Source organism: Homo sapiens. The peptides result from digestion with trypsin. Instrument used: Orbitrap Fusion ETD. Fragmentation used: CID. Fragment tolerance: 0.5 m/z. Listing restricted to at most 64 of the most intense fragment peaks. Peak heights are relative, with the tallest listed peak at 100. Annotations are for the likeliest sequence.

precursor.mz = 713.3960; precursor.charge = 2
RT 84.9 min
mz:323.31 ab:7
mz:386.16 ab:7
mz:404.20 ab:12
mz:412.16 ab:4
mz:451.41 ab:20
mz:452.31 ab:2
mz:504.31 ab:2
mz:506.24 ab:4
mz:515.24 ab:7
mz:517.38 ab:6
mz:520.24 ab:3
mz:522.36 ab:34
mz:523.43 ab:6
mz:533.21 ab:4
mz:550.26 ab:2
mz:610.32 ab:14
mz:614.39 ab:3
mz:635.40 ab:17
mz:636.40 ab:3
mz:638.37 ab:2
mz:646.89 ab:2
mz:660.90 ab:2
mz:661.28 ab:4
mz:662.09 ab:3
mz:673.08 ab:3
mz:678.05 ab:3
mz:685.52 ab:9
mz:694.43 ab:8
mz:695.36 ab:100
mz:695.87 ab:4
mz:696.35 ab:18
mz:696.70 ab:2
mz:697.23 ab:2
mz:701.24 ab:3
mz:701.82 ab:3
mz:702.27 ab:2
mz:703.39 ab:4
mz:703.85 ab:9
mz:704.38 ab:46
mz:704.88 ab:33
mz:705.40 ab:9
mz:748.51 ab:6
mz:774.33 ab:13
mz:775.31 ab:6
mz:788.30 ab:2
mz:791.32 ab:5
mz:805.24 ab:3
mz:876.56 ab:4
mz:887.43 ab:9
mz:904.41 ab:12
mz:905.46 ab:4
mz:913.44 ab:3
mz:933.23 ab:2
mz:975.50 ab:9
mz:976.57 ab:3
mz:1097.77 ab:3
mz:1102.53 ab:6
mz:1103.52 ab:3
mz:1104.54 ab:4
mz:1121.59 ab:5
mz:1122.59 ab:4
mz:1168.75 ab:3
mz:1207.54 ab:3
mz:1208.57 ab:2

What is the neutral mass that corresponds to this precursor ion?
Taking the proton mass 1.00728 off the m/z and then multiplying by 2 gives 1424.777 Da.

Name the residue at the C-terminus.
K = lysine.

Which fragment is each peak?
{"404.20": "b3-NH3", "451.41": "y1", "452.31": "y1 13C", "504.31": "y2-H2O", "522.36": "y2", "523.43": "y2 13C", "533.21": "b4-NH3", "550.26": "b4", "635.40": "y3", "636.40": "y3 13C", "661.28": "b5-NH3", "704.38": "precursor-H2O^2", "748.51": "y4", "774.33": "b6-NH3", "775.31": "b6-NH3 13C", "791.32": "b6", "876.56": "y5", "887.43": "b7-NH3", "904.41": "b7", "905.46": "b7 13C", "975.50": "b8", "976.57": "b8 13C", "1168.75": "y7"}

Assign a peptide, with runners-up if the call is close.
QEYEQLIAK(+304.21) (almost certain)

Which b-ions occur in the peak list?
b4, b6, b7 and b8.